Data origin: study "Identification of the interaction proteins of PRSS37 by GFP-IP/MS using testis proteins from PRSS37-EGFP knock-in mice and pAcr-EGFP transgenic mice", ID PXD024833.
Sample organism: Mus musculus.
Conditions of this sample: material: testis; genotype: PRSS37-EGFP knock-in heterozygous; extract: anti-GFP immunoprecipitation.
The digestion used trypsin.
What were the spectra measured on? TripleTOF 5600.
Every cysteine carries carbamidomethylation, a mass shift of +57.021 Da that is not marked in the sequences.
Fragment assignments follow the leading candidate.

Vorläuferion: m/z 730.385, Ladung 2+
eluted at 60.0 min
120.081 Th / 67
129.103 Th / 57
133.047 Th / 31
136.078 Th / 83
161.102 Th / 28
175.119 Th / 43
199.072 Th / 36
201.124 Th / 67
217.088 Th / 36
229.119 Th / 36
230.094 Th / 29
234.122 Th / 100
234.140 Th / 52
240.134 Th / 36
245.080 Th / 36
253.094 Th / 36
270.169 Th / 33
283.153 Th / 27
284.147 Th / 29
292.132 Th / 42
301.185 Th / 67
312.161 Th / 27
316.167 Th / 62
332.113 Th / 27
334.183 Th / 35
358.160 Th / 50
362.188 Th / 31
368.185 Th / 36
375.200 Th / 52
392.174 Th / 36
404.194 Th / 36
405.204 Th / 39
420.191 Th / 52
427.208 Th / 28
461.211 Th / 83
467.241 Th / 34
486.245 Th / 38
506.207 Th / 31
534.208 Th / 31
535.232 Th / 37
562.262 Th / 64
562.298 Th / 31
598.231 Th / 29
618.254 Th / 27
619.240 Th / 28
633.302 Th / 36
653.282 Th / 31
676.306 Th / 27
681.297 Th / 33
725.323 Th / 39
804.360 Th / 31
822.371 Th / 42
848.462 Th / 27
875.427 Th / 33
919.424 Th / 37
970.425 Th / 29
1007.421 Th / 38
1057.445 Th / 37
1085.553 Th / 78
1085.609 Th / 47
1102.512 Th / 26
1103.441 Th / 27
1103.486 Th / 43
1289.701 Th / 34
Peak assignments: a2 = 234.12, y9 = 1085.55, F immonium = 120.08, y1-H2O = 129.10, y2 = 234.14, b3 = 375.20, y8-NH3++ = 486.25, y5 = 633.30, y7 = 875.43
Potential peptides:
#1 NFIPLLEFHDSK - 0.90
Molecular formula: C69H102N16O19 | Share of listed intensity explained: 20% | Protein match: Nesprin-2 (Syne2, Q6ZWQ0) | Species: Mus musculus | Residues the ladder does not order: N1-I3, P4-L5, L6-E7, F8-D10, S11-K12